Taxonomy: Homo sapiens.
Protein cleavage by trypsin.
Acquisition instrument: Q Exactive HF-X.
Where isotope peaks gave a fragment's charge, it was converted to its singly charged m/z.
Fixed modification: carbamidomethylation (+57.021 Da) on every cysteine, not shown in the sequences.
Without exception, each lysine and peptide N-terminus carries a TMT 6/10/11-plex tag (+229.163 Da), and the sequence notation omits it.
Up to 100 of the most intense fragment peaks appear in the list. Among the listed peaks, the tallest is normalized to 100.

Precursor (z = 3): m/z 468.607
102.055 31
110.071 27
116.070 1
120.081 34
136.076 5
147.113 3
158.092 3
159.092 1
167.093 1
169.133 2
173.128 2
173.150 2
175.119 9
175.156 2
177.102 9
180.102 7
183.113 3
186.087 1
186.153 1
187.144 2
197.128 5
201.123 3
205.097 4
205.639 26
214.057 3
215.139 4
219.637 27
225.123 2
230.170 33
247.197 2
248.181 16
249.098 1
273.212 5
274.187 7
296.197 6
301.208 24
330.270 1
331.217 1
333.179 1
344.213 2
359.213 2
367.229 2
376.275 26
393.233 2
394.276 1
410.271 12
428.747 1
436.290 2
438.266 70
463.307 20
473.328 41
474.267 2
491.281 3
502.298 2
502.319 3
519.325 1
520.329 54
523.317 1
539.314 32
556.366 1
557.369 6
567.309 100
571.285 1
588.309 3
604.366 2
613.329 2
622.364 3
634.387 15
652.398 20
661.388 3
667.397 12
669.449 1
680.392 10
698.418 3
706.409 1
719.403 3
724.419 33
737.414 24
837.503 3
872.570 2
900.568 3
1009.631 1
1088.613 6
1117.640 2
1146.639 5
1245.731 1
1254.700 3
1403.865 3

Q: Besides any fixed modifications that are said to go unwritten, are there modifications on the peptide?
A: Nope.

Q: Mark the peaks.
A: 567.309 b3, 438.266 b2, 520.329 y3, 120.081 imm(F), 230.170 intact tag, 724.419 y5, 539.314 a3, 102.055 imm(E), 110.071 imm(H), 219.637 b2^2, 376.275 y1, 301.208 b1, 737.414 b5, 463.307 y2, 652.398 a4, 667.397 y4, 410.271 a2, 680.392 b4, 177.102 internal GF-28, 273.212 a1, 205.097 internal GF, 502.319 y3-18, 719.403 b5-18, 837.503 y6, 706.409 y5-18

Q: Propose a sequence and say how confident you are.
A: AHEIGFGSK - firm, 99%

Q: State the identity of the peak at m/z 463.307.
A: The annotation at m/z 463.307 is y2, which stands for the last 2 residues (SK), charge 1+.